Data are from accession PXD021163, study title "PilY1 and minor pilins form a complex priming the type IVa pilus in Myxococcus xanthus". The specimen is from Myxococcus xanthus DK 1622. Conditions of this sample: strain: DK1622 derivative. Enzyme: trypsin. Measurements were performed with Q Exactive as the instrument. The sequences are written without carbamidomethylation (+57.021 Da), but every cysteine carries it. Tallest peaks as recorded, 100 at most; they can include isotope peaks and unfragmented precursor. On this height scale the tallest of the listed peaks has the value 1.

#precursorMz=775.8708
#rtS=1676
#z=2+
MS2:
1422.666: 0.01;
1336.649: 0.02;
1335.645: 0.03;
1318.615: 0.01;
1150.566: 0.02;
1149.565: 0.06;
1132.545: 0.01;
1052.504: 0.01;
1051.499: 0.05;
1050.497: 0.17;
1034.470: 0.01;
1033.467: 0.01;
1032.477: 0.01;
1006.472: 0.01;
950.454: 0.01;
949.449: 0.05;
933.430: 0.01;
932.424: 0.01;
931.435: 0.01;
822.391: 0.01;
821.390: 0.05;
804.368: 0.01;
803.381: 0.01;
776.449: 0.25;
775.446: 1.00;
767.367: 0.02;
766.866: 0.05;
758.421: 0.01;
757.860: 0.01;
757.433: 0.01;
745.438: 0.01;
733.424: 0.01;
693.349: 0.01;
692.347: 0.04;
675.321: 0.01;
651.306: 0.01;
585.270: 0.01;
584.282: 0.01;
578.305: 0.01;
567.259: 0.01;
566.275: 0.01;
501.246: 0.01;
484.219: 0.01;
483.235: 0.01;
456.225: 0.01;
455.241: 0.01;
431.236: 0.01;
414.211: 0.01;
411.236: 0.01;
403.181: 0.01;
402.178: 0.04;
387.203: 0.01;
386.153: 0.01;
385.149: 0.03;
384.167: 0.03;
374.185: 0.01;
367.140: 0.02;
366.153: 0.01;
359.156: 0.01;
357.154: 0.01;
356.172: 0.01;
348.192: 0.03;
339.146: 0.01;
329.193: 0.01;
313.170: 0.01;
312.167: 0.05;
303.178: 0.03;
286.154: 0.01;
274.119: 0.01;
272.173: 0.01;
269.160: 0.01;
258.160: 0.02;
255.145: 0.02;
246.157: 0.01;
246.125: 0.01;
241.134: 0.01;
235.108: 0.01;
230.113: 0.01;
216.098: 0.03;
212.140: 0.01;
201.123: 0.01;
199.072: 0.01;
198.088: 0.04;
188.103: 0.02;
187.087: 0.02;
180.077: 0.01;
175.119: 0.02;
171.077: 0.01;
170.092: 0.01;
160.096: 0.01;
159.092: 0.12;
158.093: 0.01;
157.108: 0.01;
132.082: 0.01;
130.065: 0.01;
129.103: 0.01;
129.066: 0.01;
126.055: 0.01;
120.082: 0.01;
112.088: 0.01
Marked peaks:
mz,ion
175.119,y1 +R
246.157,y2 +A
303.178,y3 +G
431.236,y4 +Q
578.305,y5 +F
692.347,y6 +N
821.390,y7 +E
949.449,y8 +Q
1050.497,y9 +T
1149.565,y10 +V
1335.645,y11 +W
1422.666,y12 +S
216.098,b2 +QS
402.178,b3 +W
501.246,b4 +V
157.108,y1-H2O
158.093,y1-NH3
286.154,y3-NH3
414.211,y4-NH3
675.321,y6-NH3
803.381,y7-H2O
804.368,y7-NH3
931.435,y8-H2O
932.424,y8-NH3
1032.477,y9-H2O
1033.467,y9-NH3
1132.545,y10-NH3
566.275,y10-H2O^2+
1318.615,y11-NH3
198.088,b2-H2O
199.072,b2-NH3
384.167,b3-H2O
385.149,b3-NH3
483.235,b4-H2O
484.219,b4-NH3
584.282,b5-H2O
585.270,b5-NH3
188.103,a2
374.185,a3
766.866,p-H2O^2+
129.066,internal GA
201.123,internal VT
230.113,internal TQ
246.125,internal SW-CO
274.119,internal SW
359.156,internal TQE
387.203,internal WVT
112.088,immonium R-NH3
120.082,immonium F
159.092,immonium W
160.096,immonium W 13C
386.153,b3-NH3 13C
403.181,b3 13C
693.349,y6 13C
767.367,p-H2O^2+ 13C
822.391,y7 13C
933.430,y8-NH3 13C
950.454,y8 13C
1034.470,y9-NH3 13C
1051.499,y9 13C
1052.504,y9 13C2
1150.566,y10 13C
1336.649,y11 13C
Plausible peptides:
- QSWVTQENFQGAR - 0.99
Mods: none | Elemental formula: C67H99N21O22 | Explained intensity: 42% | Cleavages seen: 12 of 12 | Order taken from the database: none